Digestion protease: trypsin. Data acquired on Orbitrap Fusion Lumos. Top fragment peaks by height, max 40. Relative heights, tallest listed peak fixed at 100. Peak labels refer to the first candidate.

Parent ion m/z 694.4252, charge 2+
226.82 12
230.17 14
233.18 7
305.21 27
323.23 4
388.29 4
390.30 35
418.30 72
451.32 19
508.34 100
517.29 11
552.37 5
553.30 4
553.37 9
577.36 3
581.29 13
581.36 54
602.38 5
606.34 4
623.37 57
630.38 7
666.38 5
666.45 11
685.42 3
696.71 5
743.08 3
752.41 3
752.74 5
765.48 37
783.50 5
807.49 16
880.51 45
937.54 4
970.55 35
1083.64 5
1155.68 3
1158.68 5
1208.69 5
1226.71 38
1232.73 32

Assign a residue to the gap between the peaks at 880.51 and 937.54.
Difference 57.03, in line with glycine (G) (residue mass 57.02).

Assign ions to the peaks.
y1 at 451.32 | y2 at 508.34 | y3 at 623.37 | y5 at 807.49 | y6 at 970.55 | b1 at 418.30 | b2 at 581.36 | b4 at 765.48 | b5 at 880.51 | b6 at 937.54 | y3-NH3 at 606.34 | a1 at 390.30 | a2 at 553.37 | a3 at 666.45 | precursor-H2O++ at 685.42 | whole tag at 305.21

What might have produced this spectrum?
1. [+304.2071]-IYLAN[+0.9840]GK[+304.2071], probability 98%

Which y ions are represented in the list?
y1, y2, y3, y5 and y6.

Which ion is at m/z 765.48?
The peak at m/z 765.48 is the ion b4, which here means the first 4 residues (IYLA), charge 1+.

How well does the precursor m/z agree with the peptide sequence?
theoretical_mz=694.4257; error=-0.7 ppm.